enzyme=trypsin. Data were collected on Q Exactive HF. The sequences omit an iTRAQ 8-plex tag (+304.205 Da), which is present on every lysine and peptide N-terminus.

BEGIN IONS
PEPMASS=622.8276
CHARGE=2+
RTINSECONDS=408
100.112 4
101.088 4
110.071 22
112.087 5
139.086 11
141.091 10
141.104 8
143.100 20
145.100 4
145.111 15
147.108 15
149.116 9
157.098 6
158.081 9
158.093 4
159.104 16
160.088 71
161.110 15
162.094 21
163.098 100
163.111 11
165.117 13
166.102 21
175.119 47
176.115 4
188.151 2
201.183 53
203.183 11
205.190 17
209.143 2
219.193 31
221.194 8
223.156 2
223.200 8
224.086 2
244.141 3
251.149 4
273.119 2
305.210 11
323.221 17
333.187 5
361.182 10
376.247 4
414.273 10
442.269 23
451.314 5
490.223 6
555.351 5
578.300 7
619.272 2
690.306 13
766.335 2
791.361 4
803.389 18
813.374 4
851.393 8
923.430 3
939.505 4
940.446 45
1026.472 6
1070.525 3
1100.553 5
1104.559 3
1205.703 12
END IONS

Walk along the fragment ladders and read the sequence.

The 2+ precursor at m/z 622.8276 corresponds to a neutral mass of 1243.641 Da.

y series, read from the C-terminus, starting from water plus a proton (19.018):
y1 175.119: +156.101 = R
y(n) 361.182: +186.063 = maybe W, or A + D, or E + G; order not shown
y(n) 490.223: +129.041 = E
y(n) 619.272: +129.049 = E
y(n) 690.306: +71.034 = A
y(n) 803.389: +113.083 = L/I
What is left from the last y ion to MH+: 441.26 = H with the terminal +304.21

b series, read from the N-terminus, starting from a proton (1.007):
b1 442.269: +441.262 = H with the terminal +304.21
b2 555.351: +113.082 = L/I
b(n) 1070.525: +515.174 = a gap, not read here
Difference between MH+ less water and the last b ion: 156.11 = R

Combined: HLAEE[186.063 Da]R. These steps give only the mass of each gap. L = Leu or Ile.

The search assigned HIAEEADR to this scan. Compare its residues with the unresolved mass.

- AD: calculated 186.064, observed 186.063
Total: 1243.646 Da calculated, 1243.641 Da from the precursor.

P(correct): 0.99
Labelled peaks:
m/z 110.07: H immonium
m/z 112.09: R-NH3 immonium
m/z 158.09: y1-NH3+
m/z 175.12: y1+
m/z 273.12: y2-NH3+
m/z 305.21: cleaved tag
m/z 361.18: y3+
m/z 414.27: a1+
m/z 442.27: b1+
m/z 490.22: y4+
m/z 555.35: b2+
m/z 619.27: y5+
m/z 690.31: y6+
m/z 803.39: y7+
m/z 1070.53: b7+